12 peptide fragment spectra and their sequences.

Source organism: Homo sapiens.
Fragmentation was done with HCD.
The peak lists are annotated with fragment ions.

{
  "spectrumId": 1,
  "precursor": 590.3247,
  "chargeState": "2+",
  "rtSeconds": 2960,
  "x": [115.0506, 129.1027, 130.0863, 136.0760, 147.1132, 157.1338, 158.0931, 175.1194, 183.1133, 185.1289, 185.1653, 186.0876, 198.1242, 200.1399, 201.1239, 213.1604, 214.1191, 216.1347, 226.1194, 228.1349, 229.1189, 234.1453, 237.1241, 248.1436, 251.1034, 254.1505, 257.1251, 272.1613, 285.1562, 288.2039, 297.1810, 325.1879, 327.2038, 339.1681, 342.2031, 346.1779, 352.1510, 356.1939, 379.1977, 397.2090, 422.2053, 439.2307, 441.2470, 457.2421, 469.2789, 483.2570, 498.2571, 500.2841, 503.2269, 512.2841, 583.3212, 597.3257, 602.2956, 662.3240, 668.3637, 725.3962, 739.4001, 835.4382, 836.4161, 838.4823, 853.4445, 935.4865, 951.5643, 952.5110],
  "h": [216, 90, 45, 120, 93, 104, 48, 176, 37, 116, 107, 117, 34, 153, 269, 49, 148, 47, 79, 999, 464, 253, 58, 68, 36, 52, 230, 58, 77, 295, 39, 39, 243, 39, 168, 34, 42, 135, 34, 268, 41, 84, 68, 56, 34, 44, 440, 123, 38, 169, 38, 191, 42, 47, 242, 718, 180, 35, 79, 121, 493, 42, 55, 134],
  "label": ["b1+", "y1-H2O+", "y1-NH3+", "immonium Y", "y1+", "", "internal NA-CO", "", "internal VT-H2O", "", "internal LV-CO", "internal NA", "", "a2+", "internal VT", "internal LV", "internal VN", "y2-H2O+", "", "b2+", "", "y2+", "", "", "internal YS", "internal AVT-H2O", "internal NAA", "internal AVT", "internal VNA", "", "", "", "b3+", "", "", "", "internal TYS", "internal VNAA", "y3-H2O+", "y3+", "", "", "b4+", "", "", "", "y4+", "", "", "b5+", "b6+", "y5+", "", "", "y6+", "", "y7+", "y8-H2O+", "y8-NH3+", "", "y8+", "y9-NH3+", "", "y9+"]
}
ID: [Carbamyl]-ALVNAAVTYSK (near certain)
Modifications: carbamylation on the N-terminus | Protein match: ATP synthase F(0) complex subunit g, mitochondrial (ATP5MG, O75964)

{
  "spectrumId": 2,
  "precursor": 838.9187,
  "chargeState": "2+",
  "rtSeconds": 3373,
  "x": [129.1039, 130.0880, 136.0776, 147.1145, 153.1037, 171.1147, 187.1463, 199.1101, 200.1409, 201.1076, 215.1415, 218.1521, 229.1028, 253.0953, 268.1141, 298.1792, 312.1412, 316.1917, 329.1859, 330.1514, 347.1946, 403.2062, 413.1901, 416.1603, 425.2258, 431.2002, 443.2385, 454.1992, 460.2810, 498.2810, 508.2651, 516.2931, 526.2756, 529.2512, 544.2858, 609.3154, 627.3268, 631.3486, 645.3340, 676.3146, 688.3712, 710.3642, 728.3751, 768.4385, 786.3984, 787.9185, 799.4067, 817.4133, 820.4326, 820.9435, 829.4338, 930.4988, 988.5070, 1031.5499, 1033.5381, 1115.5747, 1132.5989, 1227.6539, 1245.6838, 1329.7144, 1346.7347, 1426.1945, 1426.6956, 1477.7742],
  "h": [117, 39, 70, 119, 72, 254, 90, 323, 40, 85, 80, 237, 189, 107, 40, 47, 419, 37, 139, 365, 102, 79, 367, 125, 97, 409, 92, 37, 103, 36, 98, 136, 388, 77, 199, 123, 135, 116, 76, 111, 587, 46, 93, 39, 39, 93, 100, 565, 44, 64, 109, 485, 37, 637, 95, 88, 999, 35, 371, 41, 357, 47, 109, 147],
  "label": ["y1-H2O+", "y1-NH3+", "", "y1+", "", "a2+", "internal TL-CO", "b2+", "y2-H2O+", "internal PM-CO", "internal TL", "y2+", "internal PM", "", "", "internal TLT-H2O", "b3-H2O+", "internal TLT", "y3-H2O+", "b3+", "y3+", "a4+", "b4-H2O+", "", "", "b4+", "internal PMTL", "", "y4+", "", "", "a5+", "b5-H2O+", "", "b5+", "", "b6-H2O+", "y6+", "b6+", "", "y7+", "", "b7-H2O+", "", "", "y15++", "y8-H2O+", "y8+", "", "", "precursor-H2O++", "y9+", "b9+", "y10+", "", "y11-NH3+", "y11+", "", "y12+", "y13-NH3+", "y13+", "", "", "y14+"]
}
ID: TPMTLTTLEGGNLEAK selected as M+1 (very likely)
Modifications: none | Protein match: Lipocalin-1 (LCN1, P31025)

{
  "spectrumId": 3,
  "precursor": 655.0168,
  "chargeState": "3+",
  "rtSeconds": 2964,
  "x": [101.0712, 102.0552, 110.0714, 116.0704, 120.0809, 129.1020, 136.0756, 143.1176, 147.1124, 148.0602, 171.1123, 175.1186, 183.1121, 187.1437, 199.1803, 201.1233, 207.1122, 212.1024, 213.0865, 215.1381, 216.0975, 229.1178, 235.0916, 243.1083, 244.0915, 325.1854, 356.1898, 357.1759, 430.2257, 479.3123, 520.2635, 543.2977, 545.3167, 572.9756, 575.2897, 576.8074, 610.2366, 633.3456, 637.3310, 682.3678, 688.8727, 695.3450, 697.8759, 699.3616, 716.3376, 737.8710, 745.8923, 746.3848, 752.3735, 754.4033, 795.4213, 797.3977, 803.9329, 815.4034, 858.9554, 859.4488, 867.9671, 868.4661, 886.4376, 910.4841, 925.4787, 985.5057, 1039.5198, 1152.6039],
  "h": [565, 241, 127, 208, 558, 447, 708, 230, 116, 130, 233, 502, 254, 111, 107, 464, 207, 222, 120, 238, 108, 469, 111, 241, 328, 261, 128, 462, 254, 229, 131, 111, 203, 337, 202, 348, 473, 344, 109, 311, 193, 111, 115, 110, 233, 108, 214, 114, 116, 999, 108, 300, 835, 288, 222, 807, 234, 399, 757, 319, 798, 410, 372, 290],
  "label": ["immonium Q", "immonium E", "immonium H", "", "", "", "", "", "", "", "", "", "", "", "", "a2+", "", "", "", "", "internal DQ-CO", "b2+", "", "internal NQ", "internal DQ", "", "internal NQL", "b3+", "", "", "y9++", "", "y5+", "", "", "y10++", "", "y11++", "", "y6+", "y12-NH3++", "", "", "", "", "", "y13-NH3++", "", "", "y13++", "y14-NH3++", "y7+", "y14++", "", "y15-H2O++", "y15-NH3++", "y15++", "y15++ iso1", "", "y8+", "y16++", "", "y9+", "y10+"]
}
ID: IDQVNQLLELDHQKRGG (near certain)
Modifications: none | Protein match: COP9 signalosome complex subunit 2 (COPS2, P61201)

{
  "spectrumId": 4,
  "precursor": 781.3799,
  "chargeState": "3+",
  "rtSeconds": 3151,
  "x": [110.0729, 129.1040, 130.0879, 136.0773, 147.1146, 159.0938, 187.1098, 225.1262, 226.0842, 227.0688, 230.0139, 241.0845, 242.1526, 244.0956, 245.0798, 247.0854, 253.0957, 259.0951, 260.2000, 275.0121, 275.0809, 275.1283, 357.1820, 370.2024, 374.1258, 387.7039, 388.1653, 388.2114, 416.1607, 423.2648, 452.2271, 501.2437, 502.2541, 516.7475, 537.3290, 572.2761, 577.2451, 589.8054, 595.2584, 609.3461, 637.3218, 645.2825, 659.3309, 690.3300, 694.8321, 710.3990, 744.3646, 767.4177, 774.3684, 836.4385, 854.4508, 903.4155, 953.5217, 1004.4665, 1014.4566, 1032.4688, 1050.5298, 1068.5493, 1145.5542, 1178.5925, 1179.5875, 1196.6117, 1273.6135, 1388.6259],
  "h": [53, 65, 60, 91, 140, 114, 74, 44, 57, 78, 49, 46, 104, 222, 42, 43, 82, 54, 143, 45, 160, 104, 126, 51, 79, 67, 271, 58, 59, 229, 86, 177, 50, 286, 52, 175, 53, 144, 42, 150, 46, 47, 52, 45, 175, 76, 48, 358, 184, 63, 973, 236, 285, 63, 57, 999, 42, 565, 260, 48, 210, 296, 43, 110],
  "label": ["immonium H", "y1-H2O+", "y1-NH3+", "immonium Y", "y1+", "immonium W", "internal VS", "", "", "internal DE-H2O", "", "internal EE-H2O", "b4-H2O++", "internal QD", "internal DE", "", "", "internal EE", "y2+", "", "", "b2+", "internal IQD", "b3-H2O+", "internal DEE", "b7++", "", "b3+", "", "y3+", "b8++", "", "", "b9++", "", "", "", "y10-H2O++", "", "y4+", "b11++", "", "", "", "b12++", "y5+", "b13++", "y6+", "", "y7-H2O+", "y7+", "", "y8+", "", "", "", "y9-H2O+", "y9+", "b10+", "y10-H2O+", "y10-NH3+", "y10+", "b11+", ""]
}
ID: HHLLASDEEIQDVSGTWYLK selected as M+1 (very likely)
Modifications: none

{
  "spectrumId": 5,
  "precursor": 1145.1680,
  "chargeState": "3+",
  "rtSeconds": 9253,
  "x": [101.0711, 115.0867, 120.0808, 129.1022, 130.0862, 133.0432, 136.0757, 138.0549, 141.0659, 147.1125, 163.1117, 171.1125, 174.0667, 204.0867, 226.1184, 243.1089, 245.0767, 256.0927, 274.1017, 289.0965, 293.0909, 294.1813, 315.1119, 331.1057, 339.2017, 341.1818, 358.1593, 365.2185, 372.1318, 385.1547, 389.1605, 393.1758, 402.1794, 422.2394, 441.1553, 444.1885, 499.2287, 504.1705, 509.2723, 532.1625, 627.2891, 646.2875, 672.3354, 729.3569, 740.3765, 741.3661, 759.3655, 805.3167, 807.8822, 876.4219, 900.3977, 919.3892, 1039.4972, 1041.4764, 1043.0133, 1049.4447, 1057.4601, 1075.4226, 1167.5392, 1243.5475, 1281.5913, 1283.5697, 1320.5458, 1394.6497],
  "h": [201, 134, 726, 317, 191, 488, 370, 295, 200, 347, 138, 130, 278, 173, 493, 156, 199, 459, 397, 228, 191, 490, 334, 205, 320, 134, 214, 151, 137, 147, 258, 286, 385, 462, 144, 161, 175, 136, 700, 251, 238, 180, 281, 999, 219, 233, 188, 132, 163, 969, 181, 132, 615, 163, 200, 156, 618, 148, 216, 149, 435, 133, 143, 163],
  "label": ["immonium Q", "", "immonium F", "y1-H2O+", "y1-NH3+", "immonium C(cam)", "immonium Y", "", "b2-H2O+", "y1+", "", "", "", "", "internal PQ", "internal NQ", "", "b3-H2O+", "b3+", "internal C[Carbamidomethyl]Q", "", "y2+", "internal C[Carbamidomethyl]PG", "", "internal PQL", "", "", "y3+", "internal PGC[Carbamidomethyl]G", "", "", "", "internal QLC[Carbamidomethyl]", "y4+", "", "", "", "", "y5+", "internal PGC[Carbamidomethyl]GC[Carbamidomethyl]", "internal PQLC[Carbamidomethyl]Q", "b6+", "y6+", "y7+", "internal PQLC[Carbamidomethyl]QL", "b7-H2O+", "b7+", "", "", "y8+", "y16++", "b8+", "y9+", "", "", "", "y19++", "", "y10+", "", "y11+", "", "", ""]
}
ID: GTDFPQLC[Carbamidomethyl]QLC[Carbamidomethyl]PGC[Carbamidomethyl]GC[Carbamidomethyl]STLNQYFGYSGAFK (near certain)
Modifications: carbamidomethylation on C8, carbamidomethylation on C11, carbamidomethylation on C14 and carbamidomethylation on C16 | Protein match: Serotransferrin (TF, P02787)

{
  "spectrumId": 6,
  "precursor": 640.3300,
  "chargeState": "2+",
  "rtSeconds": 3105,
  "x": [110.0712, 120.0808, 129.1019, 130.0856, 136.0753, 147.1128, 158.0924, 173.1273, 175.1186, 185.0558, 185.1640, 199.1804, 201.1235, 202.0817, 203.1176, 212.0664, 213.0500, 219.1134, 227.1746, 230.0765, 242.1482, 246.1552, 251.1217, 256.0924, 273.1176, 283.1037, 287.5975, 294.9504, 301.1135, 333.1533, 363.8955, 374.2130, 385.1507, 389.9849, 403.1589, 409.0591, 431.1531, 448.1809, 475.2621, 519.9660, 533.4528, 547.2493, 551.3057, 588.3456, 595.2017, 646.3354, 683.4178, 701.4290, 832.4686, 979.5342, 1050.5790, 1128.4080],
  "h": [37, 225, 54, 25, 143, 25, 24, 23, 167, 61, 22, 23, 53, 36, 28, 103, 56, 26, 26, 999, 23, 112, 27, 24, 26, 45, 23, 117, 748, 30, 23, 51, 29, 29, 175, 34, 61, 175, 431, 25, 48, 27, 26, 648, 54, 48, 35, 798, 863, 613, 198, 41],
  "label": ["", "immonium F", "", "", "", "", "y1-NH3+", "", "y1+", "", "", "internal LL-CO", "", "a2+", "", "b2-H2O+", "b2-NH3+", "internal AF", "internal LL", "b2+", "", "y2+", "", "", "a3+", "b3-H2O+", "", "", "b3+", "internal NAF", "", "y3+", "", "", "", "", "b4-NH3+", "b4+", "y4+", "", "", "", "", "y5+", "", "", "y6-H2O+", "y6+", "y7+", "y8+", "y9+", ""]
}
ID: DNAFMLLTQAR (near certain)
Modifications: none

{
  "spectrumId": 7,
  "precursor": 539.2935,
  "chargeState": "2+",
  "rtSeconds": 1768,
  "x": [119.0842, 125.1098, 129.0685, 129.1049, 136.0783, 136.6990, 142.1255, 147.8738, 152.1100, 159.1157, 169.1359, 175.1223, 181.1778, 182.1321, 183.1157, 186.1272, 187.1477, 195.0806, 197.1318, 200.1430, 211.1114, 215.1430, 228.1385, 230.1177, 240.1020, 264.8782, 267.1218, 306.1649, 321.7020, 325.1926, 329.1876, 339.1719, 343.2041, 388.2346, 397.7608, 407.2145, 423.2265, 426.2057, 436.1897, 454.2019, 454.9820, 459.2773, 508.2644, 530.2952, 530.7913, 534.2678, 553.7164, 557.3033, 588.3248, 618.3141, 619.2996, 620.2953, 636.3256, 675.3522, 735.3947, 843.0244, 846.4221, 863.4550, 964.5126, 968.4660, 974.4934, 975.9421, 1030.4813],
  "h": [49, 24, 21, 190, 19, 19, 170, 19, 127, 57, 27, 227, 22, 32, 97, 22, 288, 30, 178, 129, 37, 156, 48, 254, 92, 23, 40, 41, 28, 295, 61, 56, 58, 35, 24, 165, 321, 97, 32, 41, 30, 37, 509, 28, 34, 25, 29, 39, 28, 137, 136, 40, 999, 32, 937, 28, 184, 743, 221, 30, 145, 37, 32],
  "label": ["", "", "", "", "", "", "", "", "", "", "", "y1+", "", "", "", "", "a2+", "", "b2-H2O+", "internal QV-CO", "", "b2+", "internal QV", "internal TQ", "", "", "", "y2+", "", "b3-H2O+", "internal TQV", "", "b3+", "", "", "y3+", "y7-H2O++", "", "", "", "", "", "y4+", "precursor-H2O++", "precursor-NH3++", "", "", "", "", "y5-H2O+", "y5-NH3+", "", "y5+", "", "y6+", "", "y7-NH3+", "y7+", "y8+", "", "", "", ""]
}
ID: LTQVQTTMR (near certain)
Modifications: none | Protein match: Dynactin subunit 2 (DCTN2, Q13561)

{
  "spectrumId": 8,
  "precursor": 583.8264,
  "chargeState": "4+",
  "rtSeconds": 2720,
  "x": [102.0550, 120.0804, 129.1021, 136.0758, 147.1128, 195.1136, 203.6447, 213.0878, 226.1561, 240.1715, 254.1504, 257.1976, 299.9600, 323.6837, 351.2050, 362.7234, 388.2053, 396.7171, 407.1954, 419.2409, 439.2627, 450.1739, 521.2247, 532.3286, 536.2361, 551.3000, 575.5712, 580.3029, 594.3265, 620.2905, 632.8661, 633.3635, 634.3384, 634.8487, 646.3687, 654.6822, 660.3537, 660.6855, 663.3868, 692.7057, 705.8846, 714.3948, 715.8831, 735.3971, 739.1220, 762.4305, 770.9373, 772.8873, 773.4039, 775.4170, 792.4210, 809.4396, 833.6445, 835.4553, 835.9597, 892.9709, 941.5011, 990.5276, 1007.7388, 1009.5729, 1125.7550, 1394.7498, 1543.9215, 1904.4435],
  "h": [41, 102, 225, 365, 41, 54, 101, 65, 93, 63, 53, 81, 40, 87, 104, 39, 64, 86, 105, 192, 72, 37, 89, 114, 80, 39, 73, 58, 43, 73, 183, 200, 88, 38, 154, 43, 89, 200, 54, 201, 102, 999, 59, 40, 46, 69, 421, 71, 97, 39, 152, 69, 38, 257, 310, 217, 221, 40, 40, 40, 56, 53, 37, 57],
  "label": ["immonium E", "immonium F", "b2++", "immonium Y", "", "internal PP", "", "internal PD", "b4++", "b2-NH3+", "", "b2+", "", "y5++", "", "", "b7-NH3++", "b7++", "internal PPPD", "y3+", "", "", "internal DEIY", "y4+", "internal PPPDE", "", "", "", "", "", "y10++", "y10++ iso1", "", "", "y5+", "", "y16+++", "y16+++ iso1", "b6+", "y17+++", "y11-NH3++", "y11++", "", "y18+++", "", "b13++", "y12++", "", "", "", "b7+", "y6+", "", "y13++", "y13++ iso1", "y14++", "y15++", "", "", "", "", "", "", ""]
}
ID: KKPPPDEIYVRTVYNIFRP (near certain)
Modifications: none | Protein match: Glutathione S-transferase A4 (GSTA4, O15217)

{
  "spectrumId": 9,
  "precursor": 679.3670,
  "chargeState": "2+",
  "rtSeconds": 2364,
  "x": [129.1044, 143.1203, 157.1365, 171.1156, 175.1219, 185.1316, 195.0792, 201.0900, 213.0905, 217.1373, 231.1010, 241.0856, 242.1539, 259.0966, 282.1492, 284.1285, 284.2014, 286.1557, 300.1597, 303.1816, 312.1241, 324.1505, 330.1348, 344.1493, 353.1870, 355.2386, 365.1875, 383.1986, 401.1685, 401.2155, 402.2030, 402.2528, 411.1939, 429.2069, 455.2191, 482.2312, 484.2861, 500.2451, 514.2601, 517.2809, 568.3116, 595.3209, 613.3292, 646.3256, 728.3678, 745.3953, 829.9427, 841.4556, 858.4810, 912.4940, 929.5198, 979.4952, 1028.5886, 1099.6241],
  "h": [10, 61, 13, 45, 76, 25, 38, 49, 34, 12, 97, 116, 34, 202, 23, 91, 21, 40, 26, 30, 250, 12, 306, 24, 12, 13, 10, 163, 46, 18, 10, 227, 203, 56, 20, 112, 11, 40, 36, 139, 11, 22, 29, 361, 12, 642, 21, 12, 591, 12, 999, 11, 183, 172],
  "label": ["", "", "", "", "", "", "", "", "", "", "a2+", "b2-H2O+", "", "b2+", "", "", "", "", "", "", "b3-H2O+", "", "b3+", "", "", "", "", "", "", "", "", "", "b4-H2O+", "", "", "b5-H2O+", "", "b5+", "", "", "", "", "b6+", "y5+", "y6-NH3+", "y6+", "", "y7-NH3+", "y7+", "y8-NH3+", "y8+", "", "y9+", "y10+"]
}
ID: EEAVALVEELQK (very likely)
Modifications: none | Protein match: Zinc finger protein 197 (ZNF197, O14709)

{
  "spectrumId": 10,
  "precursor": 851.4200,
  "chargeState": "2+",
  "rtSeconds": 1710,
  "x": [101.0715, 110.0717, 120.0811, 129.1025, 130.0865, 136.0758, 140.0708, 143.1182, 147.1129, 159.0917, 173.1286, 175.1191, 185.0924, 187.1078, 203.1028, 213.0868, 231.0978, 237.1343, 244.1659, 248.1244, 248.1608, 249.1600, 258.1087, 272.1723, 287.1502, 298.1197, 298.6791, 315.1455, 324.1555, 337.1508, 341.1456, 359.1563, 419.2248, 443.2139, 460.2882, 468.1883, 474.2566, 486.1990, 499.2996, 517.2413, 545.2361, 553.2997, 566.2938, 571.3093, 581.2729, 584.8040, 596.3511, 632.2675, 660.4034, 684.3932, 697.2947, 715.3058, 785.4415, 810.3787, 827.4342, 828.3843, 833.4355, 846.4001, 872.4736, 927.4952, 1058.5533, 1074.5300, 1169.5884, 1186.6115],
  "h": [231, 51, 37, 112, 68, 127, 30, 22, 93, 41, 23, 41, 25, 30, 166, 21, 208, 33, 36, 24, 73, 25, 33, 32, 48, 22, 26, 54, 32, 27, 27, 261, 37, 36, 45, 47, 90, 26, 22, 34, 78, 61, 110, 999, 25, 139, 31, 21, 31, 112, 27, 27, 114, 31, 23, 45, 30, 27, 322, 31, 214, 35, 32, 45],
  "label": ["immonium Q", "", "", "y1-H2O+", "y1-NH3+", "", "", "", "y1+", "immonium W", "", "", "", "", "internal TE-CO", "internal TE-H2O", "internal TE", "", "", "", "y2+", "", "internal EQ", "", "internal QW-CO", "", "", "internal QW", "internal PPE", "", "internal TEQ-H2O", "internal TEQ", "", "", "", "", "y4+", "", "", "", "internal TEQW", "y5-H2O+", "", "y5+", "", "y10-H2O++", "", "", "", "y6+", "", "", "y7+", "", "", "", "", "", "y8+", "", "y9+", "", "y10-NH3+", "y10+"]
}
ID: [Acetyl]-DKTEQWSTLPPETK (near certain)
Modifications: acetylation on the N-terminus

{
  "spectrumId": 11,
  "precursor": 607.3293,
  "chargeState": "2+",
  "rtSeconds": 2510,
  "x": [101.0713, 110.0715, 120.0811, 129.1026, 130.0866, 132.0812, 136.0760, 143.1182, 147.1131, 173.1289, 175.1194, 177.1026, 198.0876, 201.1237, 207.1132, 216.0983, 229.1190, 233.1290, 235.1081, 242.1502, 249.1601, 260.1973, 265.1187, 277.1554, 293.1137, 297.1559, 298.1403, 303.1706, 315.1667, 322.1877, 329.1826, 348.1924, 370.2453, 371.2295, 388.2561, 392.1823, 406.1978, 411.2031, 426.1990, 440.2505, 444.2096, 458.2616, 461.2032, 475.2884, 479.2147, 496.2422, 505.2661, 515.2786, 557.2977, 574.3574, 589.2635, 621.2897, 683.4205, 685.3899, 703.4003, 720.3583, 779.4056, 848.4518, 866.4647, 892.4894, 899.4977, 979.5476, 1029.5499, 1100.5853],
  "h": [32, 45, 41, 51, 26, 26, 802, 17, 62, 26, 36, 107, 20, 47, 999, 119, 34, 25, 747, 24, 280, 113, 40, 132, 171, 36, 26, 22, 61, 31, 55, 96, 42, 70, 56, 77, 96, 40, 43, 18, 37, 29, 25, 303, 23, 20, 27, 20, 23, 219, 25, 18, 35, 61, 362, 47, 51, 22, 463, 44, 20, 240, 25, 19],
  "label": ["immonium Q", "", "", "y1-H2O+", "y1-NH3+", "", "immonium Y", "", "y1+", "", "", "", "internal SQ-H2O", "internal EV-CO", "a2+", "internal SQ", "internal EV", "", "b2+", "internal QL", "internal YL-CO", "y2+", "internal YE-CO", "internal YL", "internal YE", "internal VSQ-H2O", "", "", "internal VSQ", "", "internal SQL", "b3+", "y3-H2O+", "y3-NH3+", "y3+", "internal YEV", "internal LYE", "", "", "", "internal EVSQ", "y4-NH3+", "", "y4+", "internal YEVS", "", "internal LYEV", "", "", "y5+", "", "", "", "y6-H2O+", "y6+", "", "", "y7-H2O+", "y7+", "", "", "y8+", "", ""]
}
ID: AYLYEVSQLK (near certain)
Modifications: none | Protein match: Cytosolic non-specific dipeptidase (CNDP2, Q96KP4)

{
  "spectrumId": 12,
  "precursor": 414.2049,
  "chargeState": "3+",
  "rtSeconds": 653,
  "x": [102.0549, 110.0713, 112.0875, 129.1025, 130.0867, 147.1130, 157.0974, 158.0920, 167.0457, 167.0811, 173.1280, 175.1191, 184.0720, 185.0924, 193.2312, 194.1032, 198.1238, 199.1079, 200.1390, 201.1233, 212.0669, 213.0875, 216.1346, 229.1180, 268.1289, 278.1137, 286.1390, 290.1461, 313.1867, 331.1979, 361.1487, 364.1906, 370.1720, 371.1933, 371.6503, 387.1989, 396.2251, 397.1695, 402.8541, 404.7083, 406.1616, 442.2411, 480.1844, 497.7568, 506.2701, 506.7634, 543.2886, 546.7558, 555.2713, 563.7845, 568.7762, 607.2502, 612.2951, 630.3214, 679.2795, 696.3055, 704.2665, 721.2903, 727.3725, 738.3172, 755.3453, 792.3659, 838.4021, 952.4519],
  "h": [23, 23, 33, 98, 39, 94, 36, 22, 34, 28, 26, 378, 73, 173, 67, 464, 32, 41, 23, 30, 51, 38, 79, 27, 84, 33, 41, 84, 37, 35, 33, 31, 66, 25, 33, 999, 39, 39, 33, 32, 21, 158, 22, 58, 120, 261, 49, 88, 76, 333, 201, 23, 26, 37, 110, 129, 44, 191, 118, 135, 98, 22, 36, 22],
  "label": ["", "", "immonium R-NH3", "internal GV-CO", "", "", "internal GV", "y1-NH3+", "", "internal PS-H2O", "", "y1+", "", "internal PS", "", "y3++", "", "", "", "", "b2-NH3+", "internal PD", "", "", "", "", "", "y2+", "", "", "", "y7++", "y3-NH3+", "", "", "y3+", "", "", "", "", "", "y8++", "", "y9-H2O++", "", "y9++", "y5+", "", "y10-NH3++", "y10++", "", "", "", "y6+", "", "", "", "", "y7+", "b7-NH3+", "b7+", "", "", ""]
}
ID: NNQ[Deamidated]RPSGVPDR (very likely); else NN[Deamidated]QRPSGVPDR (long shot)
The site of the modification is ambiguous.
Modifications: deamidation on Q3